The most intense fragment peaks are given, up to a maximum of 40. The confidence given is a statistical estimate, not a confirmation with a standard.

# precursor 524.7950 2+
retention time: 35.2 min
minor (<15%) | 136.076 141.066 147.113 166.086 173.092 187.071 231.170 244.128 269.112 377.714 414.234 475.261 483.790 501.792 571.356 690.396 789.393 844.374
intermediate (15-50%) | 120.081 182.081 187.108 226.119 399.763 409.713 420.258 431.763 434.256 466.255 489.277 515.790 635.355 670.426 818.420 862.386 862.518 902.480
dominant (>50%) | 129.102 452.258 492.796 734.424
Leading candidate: ADKVRTM(ox)LV, probability 99%
Elemental formula: C44H81N13O14S
Theoretical neutral mass: 1047.5747 Da
Matched intensity: 50%
Measured neutral mass: 1047.575 Da
Order not shown by the fragments: R5-M7
Ion assignments:
187.071: b2
231.170: y2
399.763: y7-64^2
409.713: b7^2
414.234: b4
431.763: y7^2
466.255: b8^2
489.277: y8^2
492.796: precursor-64^2
515.790: precursor-18^2
571.356: y5-64
635.355: y5
670.426: y6-64
734.424: y6
818.420: b7
862.518: y7

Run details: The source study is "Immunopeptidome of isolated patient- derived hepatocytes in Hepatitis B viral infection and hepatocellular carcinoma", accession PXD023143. This sample is of Homo sapiens origin. Sample conditions: extract: HLA-I bound peptides (immunoprecipitation). The peptides were analyzed without enzymatic digestion. The spectra come from Orbitrap Fusion Lumos, and fragmentation was by HCD.